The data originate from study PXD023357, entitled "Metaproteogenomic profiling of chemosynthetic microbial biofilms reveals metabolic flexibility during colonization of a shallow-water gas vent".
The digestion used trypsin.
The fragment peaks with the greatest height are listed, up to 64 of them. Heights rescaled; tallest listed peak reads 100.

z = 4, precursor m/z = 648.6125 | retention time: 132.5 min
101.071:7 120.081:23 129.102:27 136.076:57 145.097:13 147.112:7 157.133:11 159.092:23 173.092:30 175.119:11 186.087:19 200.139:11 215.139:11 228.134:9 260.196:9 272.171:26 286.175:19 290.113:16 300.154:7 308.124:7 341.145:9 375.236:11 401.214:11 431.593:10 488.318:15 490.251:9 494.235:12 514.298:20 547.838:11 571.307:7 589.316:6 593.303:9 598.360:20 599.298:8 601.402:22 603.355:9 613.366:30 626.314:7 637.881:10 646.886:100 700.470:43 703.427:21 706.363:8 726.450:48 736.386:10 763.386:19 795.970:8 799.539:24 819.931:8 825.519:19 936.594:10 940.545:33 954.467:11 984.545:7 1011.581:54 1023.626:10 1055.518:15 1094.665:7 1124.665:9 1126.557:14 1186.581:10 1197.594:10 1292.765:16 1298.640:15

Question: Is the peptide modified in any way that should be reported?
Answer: Negative.

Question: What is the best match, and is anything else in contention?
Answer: LKETTWGGQGQLPTASHVVLILSR
Match probability: 99%
Next best: none in contention

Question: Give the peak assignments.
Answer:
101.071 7 Q immonium
120.081 23 unassigned
129.102 27 unassigned
136.076 57 unassigned
145.097 13 unassigned
147.112 7 unassigned
157.133 11 unassigned
159.092 23 W immonium
173.092 30 unassigned
175.119 11 y1
186.087 19 unassigned
200.139 11 unassigned
215.139 11 unassigned
228.134 9 unassigned
260.196 9 unassigned
272.171 26 unassigned
286.175 19 unassigned
290.113 16 unassigned
300.154 7 unassigned
308.124 7 unassigned
341.145 9 unassigned
375.236 11 y3
401.214 11 unassigned
431.593 10 y12^3
488.318 15 y4
490.251 9 unassigned
494.235 12 internal-PTASH
514.298 20 unassigned
547.838 11 y10^2
571.307 7 unassigned
589.316 6 unassigned
593.303 9 internal-PTASHV
598.360 20 y11^2
599.298 8 unassigned
601.402 22 y5
603.355 9 unassigned
613.366 30 unassigned
626.314 7 unassigned
637.881 10 y12-H2O^2
646.886 100 y12^2
700.470 43 y6
703.427 21 y13^2
706.363 8 unassigned
726.450 48 unassigned
736.386 10 unassigned
763.386 19 unassigned
795.970 8 y15^2
799.539 24 y7
819.931 8 unassigned
825.519 19 unassigned
936.594 10 y8
940.545 33 unassigned
954.467 11 unassigned
984.545 7 unassigned
1011.581 54 unassigned
1023.626 10 y9
1055.518 15 unassigned
1094.665 7 y10
1124.665 9 unassigned
1126.557 14 unassigned
1186.581 10 b11
1197.594 10 unassigned
1292.765 16 y12
1298.640 15 unassigned

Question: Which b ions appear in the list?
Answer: b11.

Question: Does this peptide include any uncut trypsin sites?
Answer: 1 skipped, after K2.

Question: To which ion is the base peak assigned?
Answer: It is y12^2 at m/z 646.886: the last 12 residues (PTASHVVLILSR), charge 2+.